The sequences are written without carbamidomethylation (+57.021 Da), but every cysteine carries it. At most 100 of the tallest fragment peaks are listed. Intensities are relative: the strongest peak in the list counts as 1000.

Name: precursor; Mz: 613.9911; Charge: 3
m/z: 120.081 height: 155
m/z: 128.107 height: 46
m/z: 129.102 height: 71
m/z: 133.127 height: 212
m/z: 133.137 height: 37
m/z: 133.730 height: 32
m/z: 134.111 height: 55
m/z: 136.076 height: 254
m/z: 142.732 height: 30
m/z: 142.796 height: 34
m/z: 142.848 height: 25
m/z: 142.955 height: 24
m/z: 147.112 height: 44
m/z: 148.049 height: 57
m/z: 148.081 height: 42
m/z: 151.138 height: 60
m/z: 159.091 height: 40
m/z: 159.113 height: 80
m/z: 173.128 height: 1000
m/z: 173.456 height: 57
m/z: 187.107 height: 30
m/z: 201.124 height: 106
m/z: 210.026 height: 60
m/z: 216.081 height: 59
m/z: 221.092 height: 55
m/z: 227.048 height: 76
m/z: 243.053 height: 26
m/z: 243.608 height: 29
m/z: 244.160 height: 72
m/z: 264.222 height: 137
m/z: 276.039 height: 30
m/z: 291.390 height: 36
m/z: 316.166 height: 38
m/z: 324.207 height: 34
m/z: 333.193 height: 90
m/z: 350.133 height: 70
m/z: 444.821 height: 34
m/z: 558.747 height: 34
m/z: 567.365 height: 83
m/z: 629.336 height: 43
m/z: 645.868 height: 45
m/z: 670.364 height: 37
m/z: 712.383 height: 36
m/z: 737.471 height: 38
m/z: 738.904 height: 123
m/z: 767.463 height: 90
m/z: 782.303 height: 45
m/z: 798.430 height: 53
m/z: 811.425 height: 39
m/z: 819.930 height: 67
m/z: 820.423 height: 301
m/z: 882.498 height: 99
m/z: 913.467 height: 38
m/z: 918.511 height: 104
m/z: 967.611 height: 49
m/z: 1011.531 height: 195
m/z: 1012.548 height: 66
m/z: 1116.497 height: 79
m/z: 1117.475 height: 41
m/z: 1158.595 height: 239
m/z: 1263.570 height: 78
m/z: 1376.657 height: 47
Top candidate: SIYGEK(+4.03)FEDENFILK(+4.03)
ID confidence: firm
Modified residues: a SILAC label on K6 and a SILAC label on K15 | Molecular formula: C85H118[2H]8N18O27 | Theoretical neutral mass: 1838.9542 Da | Mass error: -1.5 ppm | Matched intensity: 60% | Bond coverage: 9 of 14 | From protein: Peptidyl-prolyl cis-trans isomerase A (PPIA, P62937) | Organism: Homo sapiens | Neutral mass: 1838.951 Da | Stretches of unproven order: S1-I2, G4-E5, E10-I13
Peak assignments: imm. F (120.081) | y1-H2O (133.127) | y1-NH3 (134.111) | imm. Y (136.076) | y1 (151.138) | a2 (173.128) | b2 (201.124) | int. YG (221.092) | y2 (264.222) | int. YGE (350.133) | y10++ (645.868) | y12++ (738.904) | y6 (767.463) | b7-H2O (811.425) | y13++ (820.423) | y7 (882.498) | y8 (1011.531) | y9 (1158.595)

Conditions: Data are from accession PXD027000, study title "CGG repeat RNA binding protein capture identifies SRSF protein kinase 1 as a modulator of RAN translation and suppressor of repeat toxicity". Origin (species): Homo sapiens. Sample details: strain: HEK293T; material: cells; extract: FLAG pull-down of PP7-tagged RNA. The protease used was trypsin. Tandem mass spectra were obtained on Orbitrap Fusion by means of HCD fragmentation.